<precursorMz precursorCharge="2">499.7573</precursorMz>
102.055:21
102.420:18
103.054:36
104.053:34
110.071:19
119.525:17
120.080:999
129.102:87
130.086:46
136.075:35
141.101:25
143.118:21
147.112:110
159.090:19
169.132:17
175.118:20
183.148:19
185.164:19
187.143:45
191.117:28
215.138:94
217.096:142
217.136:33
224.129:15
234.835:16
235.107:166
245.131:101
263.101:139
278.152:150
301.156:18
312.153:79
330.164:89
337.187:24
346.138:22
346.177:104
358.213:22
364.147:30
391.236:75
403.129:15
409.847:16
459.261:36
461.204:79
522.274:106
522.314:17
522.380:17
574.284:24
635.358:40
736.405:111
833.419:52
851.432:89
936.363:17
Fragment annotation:
y1: 147.112
y2: 278.152
y3: 391.236
y4: 522.274
y5: 635.358
y6: 736.405
y7: 851.432
b2: 263.101
b3: 364.147
y1-H2O: 129.102
y1-NH3: 130.086
y7-H2O: 833.419
b3-H2O: 346.138
a2: 235.107
int TI-CO: 187.143
int TI: 215.138
int IM-CO: 217.136
int IM: 245.131
int DTI-H2O: 312.153
int DTI: 330.164
int TIM: 346.177
int IMI: 358.213
int TIMI: 459.261
int DTIM: 461.204
immonium M: 104.053
immonium F: 120.080
Candidate sequences:
- FDTIMIMK - secure, 99%
Modified residues: none
Molecular formula: C45H75N9O12S2
Precursor error: +2.4 ppm
Matched intensity: 82%
Bond coverage: 7 of 7
From protein: Gelsolin-like protein 1 isoform X1 (LOC116300252, A0A6P8IE70)
Cleavage: one end was not made by the enzyme

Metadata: Organism(s): Actinia fragacea. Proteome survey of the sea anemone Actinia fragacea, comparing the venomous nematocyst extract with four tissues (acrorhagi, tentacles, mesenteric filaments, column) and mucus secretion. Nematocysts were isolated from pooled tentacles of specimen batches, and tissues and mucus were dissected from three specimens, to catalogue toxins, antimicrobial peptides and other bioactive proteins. Conditions of this sample: extract: SDT buffer protein extract, trypsin digest. Proteins were subjected to digestion with trypsin. Measurements were performed with Q Exactive HF as the instrument.